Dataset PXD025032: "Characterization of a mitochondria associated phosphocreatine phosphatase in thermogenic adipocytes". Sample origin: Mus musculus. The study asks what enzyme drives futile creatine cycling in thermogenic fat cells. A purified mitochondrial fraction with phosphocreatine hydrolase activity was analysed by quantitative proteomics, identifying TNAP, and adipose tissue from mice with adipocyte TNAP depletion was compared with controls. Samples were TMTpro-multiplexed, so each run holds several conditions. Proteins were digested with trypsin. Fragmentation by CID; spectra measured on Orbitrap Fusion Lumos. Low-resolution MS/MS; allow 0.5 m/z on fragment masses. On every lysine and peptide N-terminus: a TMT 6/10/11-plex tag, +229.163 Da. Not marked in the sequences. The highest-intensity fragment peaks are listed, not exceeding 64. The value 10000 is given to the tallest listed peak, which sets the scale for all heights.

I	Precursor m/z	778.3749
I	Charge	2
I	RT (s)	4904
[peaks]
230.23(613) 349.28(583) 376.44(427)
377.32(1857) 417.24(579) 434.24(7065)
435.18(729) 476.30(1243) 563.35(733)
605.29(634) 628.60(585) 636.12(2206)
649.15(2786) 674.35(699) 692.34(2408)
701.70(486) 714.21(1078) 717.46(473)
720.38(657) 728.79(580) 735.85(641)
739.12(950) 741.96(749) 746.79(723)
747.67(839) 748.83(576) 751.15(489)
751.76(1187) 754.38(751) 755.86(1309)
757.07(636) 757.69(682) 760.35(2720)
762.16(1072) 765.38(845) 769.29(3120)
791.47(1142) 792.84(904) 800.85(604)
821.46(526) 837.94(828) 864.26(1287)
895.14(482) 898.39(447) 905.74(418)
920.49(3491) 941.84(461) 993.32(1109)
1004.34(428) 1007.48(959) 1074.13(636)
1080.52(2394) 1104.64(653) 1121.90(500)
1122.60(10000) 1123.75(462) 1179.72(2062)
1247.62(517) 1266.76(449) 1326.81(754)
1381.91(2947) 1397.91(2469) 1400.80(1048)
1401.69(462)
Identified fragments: y4 (434.24) | y6 +SD (636.12) | y7 +E (765.38) | y8 +V (864.26) | y9 +Q[+0.9840] (993.32) | y10 +S (1080.52) | y11 +V (1179.72) | b1 +F (377.32) | b2 +V (476.30) | b3 +S (563.35) | b4 +Q[+0.9840] (692.34) | b5 +V (791.47) | b6 +E (920.49) | b7 +S (1007.48) | b8 +D (1122.60) | b10 +SG (1266.76) | y4-NH3 (417.24) | b4-H2O (674.35) | b8-H2O (1104.64) | a1 (349.28) | precursor-H2O++ (769.29) | y4 isotope (435.18) | b8 isotope (1123.75)
Call: FVSQ[+0.9840]VESDSGDR
Confidence: very high
Formula: C62[13C]4H103N16[15N]O26
Theoretical neutral mass: 1554.7365 Da
Matched intensity: 56%
Bond coverage: 9 of 11
Protein: Hexokinase-4 (Gck, P52792)
Neutral mass: 1554.735 Da